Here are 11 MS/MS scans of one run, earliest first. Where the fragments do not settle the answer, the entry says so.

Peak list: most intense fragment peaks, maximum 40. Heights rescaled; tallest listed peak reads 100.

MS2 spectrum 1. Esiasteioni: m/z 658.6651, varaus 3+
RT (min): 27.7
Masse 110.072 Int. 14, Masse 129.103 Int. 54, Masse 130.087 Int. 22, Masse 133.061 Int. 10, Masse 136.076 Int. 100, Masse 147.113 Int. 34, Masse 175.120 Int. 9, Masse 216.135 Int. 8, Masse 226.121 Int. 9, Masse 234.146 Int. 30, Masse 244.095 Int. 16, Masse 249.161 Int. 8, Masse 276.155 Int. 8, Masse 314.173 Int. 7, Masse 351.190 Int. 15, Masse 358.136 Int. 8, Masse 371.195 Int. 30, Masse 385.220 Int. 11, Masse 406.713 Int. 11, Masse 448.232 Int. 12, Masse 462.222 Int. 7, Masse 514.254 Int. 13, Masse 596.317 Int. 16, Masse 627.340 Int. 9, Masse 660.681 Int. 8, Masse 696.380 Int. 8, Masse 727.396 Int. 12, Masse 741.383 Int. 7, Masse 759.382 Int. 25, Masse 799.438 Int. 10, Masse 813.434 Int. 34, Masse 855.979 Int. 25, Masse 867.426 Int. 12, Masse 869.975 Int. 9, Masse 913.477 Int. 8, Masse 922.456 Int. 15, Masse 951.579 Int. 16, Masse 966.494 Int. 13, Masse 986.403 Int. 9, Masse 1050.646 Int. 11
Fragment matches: 147.113 y1, 276.155 y2, 462.222 y4, 867.426 y7, 966.494 y8, 129.103 y1-H2O, 130.087 y1-NH3, 136.076 immonium Y
Top candidate: PGPGDKPM[+15.9949]IVVNYKGEEK (0.35); or P[+15.9949]GPGDKPMIVVNYKGEEK (0.20); or PGP[+15.9949]GDKPMIVVNYKGEEK (0.20); or DQNYPGAIAIHHPNVAEK (0.10)

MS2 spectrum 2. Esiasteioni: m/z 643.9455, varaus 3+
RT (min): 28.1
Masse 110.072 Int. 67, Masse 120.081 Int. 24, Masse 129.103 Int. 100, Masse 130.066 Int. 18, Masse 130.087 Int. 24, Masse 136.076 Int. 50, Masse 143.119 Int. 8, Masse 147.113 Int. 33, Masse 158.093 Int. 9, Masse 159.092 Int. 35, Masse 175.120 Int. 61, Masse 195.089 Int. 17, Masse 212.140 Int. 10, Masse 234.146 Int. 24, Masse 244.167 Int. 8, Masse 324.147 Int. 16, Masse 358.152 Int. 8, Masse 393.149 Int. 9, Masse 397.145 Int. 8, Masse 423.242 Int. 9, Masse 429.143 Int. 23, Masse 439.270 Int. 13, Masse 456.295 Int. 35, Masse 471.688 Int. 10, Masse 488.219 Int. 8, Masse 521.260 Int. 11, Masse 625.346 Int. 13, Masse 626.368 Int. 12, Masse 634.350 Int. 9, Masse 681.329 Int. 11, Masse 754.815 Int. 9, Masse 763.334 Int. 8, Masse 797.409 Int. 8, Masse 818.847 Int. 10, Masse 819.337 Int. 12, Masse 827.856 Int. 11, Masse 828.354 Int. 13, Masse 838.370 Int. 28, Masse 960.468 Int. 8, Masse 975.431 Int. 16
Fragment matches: 147.113 y1, 234.146 y2, 521.260 y5, 634.350 y6, 797.409 y7, 960.468 y8, 763.334 y13²⁺, 827.856 y14²⁺, 429.143 b7²⁺, 129.103 y1-H2O, 130.087 y1-NH3, 754.815 y13-NH3²⁺, 818.847 y14-H2O²⁺, 819.337 y14-NH3²⁺, 212.140 b2-CH4SO, 136.076 immonium Y, 828.354 y14²⁺ M+1
Top candidate: M[+15.9949]KEGQNDIYYITGESK, carrying a calcium ion in place of two protons (+37.947 Da) at an undetermined site (0.90)

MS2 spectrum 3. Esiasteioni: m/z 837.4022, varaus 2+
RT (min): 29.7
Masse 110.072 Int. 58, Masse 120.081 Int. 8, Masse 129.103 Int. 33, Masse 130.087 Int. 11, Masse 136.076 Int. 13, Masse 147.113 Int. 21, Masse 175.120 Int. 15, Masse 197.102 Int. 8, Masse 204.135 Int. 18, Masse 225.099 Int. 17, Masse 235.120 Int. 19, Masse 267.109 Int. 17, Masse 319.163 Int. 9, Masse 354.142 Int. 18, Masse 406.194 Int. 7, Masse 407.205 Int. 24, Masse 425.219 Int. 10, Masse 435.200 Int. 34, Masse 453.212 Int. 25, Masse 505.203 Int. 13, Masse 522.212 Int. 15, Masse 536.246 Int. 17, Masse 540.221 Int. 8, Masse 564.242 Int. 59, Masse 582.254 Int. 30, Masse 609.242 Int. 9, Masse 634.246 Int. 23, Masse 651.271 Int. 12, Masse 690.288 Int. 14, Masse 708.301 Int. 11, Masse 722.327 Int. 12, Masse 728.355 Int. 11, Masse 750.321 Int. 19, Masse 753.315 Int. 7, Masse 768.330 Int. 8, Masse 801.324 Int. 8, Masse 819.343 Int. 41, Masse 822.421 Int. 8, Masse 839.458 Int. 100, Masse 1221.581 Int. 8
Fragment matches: 147.113 y1, 204.135 y2, 319.163 y3, 406.194 y4, 753.315 y7, 1221.581 y11, 728.355 y13²⁺, 822.421 b7, 129.103 y1-H2O, 130.087 y1-NH3, 110.072 immonium H, 120.081 immonium F
Top candidate: FAPHIQQVSMESN[+0.9840]GK (0.99)
Mods: deamidation on N13; Molecular formula: C72H112N20O24S; Explained intensity: 25%; Cleavages seen: 8 of 14

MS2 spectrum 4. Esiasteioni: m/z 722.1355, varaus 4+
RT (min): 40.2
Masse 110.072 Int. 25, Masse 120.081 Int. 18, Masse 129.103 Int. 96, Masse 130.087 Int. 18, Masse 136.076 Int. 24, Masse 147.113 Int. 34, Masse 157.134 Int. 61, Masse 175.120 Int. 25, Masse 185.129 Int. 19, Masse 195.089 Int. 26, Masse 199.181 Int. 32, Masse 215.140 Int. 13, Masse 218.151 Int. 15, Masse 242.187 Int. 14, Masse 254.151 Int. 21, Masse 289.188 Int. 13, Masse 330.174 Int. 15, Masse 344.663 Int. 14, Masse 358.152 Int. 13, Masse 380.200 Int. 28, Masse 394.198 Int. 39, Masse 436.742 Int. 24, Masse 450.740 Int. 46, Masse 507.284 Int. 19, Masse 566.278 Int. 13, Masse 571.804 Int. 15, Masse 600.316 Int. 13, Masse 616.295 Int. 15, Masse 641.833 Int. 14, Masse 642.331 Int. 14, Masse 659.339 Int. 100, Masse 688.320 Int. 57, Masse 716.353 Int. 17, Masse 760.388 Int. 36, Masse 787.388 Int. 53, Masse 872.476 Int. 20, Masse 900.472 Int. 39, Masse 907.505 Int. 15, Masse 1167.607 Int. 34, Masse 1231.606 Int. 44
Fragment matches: none
Top candidate: unassigned

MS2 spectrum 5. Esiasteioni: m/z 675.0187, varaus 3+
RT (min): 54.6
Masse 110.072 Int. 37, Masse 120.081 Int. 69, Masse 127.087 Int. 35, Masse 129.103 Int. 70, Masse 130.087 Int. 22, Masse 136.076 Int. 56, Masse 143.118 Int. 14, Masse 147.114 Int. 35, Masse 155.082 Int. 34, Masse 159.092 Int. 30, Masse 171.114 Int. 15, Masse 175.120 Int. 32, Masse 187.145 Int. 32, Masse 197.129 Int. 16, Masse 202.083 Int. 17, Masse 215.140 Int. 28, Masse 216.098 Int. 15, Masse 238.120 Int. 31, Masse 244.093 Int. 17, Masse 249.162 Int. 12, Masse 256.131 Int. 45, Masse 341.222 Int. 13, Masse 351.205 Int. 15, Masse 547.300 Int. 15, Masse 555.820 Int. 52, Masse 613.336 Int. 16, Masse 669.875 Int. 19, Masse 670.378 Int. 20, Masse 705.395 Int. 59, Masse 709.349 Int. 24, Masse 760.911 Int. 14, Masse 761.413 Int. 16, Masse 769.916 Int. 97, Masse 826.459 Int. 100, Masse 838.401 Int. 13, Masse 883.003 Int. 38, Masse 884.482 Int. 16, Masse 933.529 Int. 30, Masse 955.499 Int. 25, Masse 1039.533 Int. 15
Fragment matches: 175.120 y1, 709.349 y5, 838.401 y6, 215.140 b2, 197.129 b2-H2O, 187.145 a2, 136.076 immonium Y
Top candidate: ITLYLKD[-18.0106]DQLEYLEER (0.15); or ITLYLKDD[-18.0106]QLEYLEER (0.15); or none of these (0.70)
The fragments leave the site open.

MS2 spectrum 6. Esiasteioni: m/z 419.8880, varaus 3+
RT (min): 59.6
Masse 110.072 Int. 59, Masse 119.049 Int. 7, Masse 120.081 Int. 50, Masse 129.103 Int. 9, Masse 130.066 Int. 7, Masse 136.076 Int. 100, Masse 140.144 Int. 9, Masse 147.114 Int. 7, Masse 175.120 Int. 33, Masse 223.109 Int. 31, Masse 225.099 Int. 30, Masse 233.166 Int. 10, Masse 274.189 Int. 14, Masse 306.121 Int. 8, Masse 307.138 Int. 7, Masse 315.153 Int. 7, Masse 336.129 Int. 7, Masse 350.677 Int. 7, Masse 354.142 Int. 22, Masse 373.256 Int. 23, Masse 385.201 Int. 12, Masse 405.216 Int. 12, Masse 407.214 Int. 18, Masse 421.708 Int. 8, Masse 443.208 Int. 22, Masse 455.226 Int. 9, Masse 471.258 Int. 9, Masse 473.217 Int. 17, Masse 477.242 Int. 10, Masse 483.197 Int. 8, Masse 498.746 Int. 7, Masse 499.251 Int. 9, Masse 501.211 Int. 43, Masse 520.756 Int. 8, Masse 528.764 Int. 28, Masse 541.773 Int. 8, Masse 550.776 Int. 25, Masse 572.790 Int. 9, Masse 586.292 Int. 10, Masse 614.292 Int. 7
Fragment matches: 175.120 y1, 274.189 y2, 373.256 y3, 499.251 y9²⁺, 572.790 y10²⁺, 233.166 a2, 405.216 int(FGVT), 120.081 immonium F
Top candidate: LFGVTTLDVVR, carrying a calcium ion in place of two protons (+37.947 Da) at an undetermined site (0.90)

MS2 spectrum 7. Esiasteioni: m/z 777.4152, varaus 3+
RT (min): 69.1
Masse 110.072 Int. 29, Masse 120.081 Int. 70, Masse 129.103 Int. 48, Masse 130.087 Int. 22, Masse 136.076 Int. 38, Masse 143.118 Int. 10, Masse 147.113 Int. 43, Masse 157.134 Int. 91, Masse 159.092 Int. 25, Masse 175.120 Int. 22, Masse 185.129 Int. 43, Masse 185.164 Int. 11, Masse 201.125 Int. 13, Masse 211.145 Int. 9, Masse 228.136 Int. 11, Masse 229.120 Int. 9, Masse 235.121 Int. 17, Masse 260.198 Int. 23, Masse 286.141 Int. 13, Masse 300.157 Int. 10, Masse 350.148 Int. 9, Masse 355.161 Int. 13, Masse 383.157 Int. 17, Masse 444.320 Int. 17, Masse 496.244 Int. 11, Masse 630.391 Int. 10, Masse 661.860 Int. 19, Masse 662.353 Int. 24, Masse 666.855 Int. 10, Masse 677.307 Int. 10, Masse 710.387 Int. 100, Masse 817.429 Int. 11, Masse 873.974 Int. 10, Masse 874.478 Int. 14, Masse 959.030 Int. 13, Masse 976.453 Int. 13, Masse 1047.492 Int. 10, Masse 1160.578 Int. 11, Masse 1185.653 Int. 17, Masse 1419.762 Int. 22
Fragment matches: 147.113 y1, 260.198 y2, 444.320 y4, 630.391 y6, 1185.653 y11, 661.860 y12²⁺, 1419.762 y13, 710.387 y13²⁺, 817.429 y15²⁺, 873.974 y16²⁺, 959.030 y18²⁺, 185.129 b2, 300.157 b3, 129.103 y1-H2O, 130.087 y1-NH3, 157.134 a2, 201.125 int(LN[+0.9840]-CO), 229.120 int(LN[+0.9840]), 235.121 int(PH), 350.148 int(DPH), 677.307 int(PHDQQA), 110.072 immonium H, 874.478 y16²⁺ M+1
Top candidate: ALN[+0.9840]NGLLVDPHDQQAIADALLK (0.60); or ALNN[+0.9840]GLLVDPHDQQAIADALLK (0.30)

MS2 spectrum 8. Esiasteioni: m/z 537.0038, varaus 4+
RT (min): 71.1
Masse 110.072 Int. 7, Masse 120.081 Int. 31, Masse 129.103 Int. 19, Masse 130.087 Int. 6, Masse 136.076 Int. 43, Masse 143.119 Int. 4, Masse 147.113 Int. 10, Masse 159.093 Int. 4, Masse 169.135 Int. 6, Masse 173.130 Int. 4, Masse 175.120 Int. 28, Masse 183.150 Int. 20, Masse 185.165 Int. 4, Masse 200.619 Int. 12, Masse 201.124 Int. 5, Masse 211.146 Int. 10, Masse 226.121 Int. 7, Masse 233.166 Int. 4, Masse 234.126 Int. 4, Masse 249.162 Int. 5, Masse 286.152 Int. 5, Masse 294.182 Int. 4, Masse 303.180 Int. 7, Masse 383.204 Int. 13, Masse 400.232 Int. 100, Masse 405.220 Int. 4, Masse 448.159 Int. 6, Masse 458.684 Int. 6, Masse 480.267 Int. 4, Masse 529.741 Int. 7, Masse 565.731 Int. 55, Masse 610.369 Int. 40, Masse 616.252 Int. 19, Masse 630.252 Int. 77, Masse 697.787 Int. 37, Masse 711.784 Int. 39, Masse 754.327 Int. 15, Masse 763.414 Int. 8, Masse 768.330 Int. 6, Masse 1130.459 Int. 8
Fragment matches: 175.120 y1, 303.180 y2, 400.232 y3, 200.619 y3²⁺, 610.369 y5, 405.220 b3, 1130.459 b9, 286.152 y2-NH3, 383.204 y3-NH3, 249.162 a2, 136.076 immonium Y, 201.124 y3²⁺ M+1
Top candidate: IYQLMDNVDEYIPIPQR plus a calcium ion in place of two protons (+37.947 Da), site not determined (0.40); or none of these (0.60)

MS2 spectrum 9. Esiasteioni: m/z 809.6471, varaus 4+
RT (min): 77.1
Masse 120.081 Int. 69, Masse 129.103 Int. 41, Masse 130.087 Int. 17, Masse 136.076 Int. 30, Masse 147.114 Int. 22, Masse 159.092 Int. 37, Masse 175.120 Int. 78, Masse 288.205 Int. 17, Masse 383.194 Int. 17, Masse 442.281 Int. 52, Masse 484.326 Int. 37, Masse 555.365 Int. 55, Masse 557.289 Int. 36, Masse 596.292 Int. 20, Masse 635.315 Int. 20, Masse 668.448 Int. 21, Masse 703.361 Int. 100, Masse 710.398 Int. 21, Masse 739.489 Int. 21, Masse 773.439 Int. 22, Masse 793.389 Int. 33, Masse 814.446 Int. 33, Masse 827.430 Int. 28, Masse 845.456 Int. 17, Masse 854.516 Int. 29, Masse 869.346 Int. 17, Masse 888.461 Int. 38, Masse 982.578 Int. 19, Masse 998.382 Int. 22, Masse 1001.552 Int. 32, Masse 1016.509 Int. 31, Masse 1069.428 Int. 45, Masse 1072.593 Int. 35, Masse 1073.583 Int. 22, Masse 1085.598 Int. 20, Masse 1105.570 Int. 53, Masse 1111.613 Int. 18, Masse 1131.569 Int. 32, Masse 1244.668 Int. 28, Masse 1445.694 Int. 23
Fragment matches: none
Top candidate: none found

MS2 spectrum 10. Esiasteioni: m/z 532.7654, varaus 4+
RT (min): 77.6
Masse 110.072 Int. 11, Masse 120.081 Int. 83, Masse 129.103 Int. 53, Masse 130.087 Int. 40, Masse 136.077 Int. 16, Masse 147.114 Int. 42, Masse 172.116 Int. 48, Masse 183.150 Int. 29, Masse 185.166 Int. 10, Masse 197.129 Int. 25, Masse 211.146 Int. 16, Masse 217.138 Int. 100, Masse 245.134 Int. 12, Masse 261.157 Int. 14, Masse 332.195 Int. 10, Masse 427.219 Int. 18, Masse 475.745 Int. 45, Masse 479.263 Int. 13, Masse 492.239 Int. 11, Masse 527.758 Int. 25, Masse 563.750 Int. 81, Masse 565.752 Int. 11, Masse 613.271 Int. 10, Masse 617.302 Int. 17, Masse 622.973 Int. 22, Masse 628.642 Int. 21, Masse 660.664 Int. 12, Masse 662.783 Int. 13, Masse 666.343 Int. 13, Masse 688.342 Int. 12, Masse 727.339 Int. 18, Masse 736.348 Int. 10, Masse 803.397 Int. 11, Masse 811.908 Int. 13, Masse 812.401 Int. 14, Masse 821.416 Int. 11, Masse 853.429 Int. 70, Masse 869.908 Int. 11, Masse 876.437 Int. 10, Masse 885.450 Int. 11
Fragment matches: 147.114 y1, 261.157 y2, 332.195 y3, 479.263 y4, 885.450 y15²⁺, 628.642 y16³⁺, 666.343 y17³⁺, 245.134 b2, 662.783 b11²⁺, 129.103 y1-H2O, 130.087 y1-NH3, 812.401 y14-NH3²⁺, 876.437 y15-H2O²⁺, 217.138 a2, 120.081 immonium F
Top candidate: MLNEDELRDAVLLVFANK, carrying a calcium ion in place of two protons (+37.947 Da) at an undetermined site (0.40); or none of these (0.60)

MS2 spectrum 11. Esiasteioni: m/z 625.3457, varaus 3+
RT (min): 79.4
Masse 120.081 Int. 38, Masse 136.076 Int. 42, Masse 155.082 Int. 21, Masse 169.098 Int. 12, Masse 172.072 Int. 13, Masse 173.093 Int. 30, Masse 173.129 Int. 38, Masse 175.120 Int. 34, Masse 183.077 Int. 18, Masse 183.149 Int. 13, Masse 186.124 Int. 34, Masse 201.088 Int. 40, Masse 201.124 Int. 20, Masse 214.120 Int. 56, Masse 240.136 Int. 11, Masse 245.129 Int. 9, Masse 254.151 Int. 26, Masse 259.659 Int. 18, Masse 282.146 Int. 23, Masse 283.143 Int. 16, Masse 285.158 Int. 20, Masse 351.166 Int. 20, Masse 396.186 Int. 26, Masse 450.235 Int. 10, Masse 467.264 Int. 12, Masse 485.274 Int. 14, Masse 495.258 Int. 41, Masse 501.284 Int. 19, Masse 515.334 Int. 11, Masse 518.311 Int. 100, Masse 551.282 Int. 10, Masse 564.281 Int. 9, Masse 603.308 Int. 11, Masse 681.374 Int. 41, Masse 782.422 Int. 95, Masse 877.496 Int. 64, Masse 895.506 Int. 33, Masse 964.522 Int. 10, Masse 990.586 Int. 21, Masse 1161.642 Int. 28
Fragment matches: none
Top candidate: no confident match

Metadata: The proteins were cleaved with trypsin. Fragmentation method: HCD.